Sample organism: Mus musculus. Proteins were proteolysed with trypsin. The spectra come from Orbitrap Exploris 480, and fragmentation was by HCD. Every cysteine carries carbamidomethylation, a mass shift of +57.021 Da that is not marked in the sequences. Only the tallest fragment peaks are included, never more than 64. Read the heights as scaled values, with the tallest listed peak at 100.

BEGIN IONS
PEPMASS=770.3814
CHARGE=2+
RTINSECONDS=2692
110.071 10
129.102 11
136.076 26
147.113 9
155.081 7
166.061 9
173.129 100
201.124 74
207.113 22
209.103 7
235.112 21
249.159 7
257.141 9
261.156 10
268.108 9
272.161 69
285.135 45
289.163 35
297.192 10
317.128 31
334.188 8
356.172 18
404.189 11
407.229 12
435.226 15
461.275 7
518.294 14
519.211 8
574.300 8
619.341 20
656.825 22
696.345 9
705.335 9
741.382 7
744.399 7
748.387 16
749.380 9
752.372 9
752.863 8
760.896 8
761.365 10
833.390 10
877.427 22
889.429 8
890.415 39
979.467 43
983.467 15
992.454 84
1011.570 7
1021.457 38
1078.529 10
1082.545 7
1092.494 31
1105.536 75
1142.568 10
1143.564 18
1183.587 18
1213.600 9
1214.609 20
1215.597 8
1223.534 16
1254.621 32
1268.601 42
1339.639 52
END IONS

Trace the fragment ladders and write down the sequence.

The precursor, m/z 770.3814 with charge state 2+, has neutral mass 1538.748 Da.

From a start of water plus a proton (19.018), the y ions read from the C-terminal end:
y1 147.113: +128.095 = K
y2 261.156: +114.043 = N
y4 461.275: +200.119 = maybe L/I + S, or T + V; order not shown
y5 518.294: +57.019 = G
y6 619.341: +101.047 = T
y7 748.387: +129.046 = E
y8 877.427: +129.040 = E
y9 992.454: +115.027 = D
y10 1105.536: +113.082 = L/I
y11 1268.601: +163.065 = Y
y12 1339.639: +71.038 = A
Mass difference, last y ion to MH+: 200.12 = maybe L/I + S, or T + V; order not shown

b ladder (N-terminus first), start = proton (1.007):
b2 201.124: +200.117 = maybe L/I + S, or T + V; order not shown
b3 272.161: +71.037 = A
b4 435.226: +163.065 = Y

Reading, N- to C-terminus: (200.117 Da)AYLDEETG(200.119 Da)NK (unresolved stretches are given as masses). L is written for L/I.

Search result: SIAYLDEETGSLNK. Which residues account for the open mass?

The gap of 200.117 is SI, calculated 200.116.
The gap of 200.119 is SL, calculated 200.116.
Total: 1538.746 Da calculated, 1538.748 Da from the precursor.

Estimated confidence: very strong
Identified fragments: 147.113 (y1), 261.156 (y2), 461.275 (y4), 518.294 (y5), 619.341 (y6), 748.387 (y7), 877.427 (y8), 992.454 (y9), 1105.536 (y10), 1268.601 (y11), 1339.639 (y12), 201.124 (b2), 272.161 (b3), 435.226 (b4), 129.102 (y1-H2O), 173.129 (a2), 407.229 (a4), 136.076 (immonium Y)